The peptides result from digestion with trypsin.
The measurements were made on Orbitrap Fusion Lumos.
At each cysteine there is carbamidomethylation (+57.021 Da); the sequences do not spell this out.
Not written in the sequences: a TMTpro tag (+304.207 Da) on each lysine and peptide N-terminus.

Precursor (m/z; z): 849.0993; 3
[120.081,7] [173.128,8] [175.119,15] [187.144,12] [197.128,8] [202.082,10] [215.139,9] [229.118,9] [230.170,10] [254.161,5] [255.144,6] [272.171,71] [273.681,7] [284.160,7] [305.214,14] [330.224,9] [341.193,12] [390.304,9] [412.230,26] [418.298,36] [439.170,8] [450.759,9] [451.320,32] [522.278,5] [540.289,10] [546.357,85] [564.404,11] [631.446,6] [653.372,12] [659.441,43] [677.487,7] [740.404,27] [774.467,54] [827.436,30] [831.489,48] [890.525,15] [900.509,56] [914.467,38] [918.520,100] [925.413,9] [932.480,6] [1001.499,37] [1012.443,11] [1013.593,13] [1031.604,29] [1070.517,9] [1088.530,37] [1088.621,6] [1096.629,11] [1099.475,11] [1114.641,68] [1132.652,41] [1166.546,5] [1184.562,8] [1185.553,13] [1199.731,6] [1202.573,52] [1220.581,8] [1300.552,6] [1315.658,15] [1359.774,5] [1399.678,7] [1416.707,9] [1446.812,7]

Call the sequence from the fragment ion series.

With a charge of 3+, the precursor at m/z 849.0993 amounts to 2544.276 Da as a neutral molecule.

y series | from C-terminus | start H2O + H+ (19.018):
y1 175.119: +156.101 = R
y2 272.171: +97.052 = P
y3 439.170: +166.999 = S(+79.97)
y? 925.413: +486.243 = an unread stretch
y? 1012.443: +87.030 = S
y? 1099.475: +87.032 = S
y? 1300.552: +201.077 = perhaps N + S (order unknown)
From: last y ion; to: whole peptide (MH+); difference: 1244.73 = an unread stretch

b series | from N-terminus | start H+ (1.007):
b1 418.298: +417.291 = L/I with the terminal +304.21
b2 546.357: +128.059 = Q
b3 659.441: +113.084 = L/I
b4 774.467: +115.026 = D
b5 831.489: +57.022 = G
b6 918.520: +87.031 = S
b7 1031.604: +113.084 = L/I
b8 1132.652: +101.048 = T
b10 1359.774: +227.122 = perhaps A + R, or L/I + N, or Q + V (order unknown)
b11 1446.812: +87.038 = S

Given the precursor mass, the b ion at 1132.652 and the y ion at 1300.552 break bonds that are 113.09 apart: L/I
Given the precursor mass, the b ion at 1359.774 and the y ion at 1300.552 break bonds that are 114.04 apart: N

Reading, N- to C-terminus: LQLDGSLTLNSSS<gap 486.243>S[Phospho]PR (unresolved stretches are given as masses). Read L as L or I.

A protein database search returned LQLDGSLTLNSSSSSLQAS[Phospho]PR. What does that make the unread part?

SSLQA weighs 486.244, for the gap of 486.243.
Calculated mass 2544.276 Da; observed 2544.276 Da.

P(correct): 99%
Peak assignments: y(1)+ at 175.119, int. LT-CO at 187.144, int. LT-H2O at 197.128, int. NS at 202.082, int. LT at 215.139, int. LD at 229.118, y(2)-H2O+ at 254.161, y(2)-NH3+ at 255.144, y(2)+ at 272.171, intact tag at 305.214, y(3)-H3PO4+ at 341.193, a(1)+ at 390.304, y(4)-H3PO4+ at 412.230, b(1)+ at 418.298, y(3)+ at 439.170, y(5)-H3PO4+ at 540.289, b(2)+ at 546.357, a(3)+ at 631.446, y(6)-H3PO4+ at 653.372, b(3)+ at 659.441, y(7)-H3PO4+ at 740.404, b(4)+ at 774.467, y(8)-H3PO4+ at 827.436, b(5)+ at 831.489, a(6)+ at 890.525, b(6)-H2O+ at 900.509, y(9)-H3PO4+ at 914.467, b(6)+ at 918.520, y(8)+ at 925.413, y(10)-H3PO4+ at 1001.499, y(9)+ at 1012.443, b(7)-H2O+ at 1013.593, b(7)+ at 1031.604, y(11)-H3PO4+ at 1088.530, y(10)+ at 1099.475, b(8)-H2O+ at 1114.641, b(8)+ at 1132.652, y(12)-H3PO4+ at 1202.573, y(12)+ at 1300.552, y(13)-H3PO4+ at 1315.658, b(10)+ at 1359.774, y(14)-H3PO4+ at 1416.707, b(11)+ at 1446.812